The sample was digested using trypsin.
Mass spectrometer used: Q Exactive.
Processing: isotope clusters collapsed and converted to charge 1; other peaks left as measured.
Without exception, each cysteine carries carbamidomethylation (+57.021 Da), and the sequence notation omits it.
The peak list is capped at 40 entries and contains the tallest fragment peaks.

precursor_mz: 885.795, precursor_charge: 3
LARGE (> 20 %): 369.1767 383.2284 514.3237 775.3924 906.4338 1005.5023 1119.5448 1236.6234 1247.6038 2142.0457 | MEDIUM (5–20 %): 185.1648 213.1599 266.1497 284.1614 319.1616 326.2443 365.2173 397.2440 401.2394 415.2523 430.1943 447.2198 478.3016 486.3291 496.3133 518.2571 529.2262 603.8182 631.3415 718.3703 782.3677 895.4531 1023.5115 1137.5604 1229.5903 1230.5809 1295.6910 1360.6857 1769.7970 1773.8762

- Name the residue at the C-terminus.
  Lysine, i.e. K.

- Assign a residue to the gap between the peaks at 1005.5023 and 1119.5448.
  Peak-to-peak difference 114.0425; matches asparagine (N), residue mass 114.0429.

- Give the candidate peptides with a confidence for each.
  VLSTLPGVDPSSAAIQNVMGSLAQGDK
ID confidence: near certain

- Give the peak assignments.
  185.1648 (a2), 213.1599 (b2), 319.1616 (y3), 369.1767 (int PGVD), 383.2284 (b4-18), 401.2394 (b4), 415.2523 (int LSTL), 430.1943 (y4-17), 447.2198 (y4), 486.3291 (a5), 496.3133 (b5-18), 514.3237 (b5), 518.2571 (y5), 631.3415 (y6), 718.3703 (y7), 775.3924 (y8), 906.4338 (y9), 1005.5023 (y10), 1119.5448 (y11), 1229.5903 (y12-18), 1230.5809 (y12-17), 1247.6038 (y12), 1295.6910 (b14), 1360.6857 (y13), 1773.8762 (y18), 2142.0457 (y22)

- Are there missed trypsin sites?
  No site was missed.

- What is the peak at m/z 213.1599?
  The peak at m/z 213.1599 is assigned to b2, which represents the first 2 residues (VL), charge 1+.

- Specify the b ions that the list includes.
  b2, b4, b5 and b14.

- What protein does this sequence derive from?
  26S proteasome non-ATPase regulatory subunit 4 (NEMVEDRAFT_v1g236108, A7SYY2), residues 352 to 378.